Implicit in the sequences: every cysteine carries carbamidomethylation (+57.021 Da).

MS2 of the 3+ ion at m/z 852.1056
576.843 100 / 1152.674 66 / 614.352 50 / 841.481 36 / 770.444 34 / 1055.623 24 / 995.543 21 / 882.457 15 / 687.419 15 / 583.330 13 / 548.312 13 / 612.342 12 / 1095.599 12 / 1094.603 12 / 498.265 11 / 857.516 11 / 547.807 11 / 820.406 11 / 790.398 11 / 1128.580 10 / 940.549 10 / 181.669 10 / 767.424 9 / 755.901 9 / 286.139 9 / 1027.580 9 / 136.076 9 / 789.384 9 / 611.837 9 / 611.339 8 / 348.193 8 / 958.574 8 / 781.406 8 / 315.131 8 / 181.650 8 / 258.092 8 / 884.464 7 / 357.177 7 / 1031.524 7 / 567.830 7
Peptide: DGIADLGFIENPCPPTGLGSVVVAR (fairly confident, 90%)
Formula: C112H180N30O36S | Mass error: +2.1 ppm | Intensity explained: 44% | Backbone bonds with an ion: 9 of 24 | From protein: Uncharacterized HTH-type transcriptional regulator Rv2282c (Rv2282c, P9WMF3) | Species: Mycobacterium tuberculosis | Precursor neutral mass: 2553.295 Da | Order taken from the database: D1-I3, D5-F8, I9-E10, N11-C13, G17-L18, G19-R25
Ion assignments: 576.84 (y12++); 1152.67 (y12); 1055.62 (y11); 687.42 (y7); 857.52 (y9); 940.55 (y10-H2O); 286.14 (b3); 789.38 (b8); 958.57 (y10); 258.09 (PC internal); 884.46 (b9-H2O); 357.18 (b4); 1031.52 (b10); 567.83 (y12-H2O++)

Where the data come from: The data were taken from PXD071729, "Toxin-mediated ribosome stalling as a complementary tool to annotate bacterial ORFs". Source species: Mycobacterium tuberculosis H37Rv. Digestion: trypsin. MS used: Orbitrap Eclipse.